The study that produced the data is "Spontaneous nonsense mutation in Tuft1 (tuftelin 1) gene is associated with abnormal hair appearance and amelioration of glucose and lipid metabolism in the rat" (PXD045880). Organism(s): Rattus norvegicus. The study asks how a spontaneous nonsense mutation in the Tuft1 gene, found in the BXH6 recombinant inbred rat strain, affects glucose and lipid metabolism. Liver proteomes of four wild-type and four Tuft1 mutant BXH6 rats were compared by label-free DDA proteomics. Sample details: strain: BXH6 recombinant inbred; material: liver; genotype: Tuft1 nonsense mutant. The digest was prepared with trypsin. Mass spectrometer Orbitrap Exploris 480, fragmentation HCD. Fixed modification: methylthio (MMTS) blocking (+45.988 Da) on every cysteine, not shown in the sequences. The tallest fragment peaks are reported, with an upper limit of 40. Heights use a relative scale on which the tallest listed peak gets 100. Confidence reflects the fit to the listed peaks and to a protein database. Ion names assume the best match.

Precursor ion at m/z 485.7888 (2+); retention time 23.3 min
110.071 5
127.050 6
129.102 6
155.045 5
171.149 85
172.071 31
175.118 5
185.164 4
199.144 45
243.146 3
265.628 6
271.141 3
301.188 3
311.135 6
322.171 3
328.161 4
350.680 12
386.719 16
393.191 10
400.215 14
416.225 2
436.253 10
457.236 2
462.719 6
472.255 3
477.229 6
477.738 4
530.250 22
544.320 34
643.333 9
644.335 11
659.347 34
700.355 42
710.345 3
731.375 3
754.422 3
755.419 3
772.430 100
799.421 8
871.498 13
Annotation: y3 at 301.188 | y5 at 544.320 | y6 at 659.347 | y7 at 772.430 | y7 2+ at 386.719 | y8 at 871.498 | y8 2+ at 436.253 | b2 at 199.144 | y1-H2O at 129.102 | y7-H2O at 754.422 | a2 at 171.149
What it could be:
- VVLDSRPGK [0.99]
Elemental formula: C42H75N13O13
Theoretical neutral mass: 969.5607 Da
Error: +2.4 ppm
Matched intensity: 59%
Bond coverage: 5 of 8
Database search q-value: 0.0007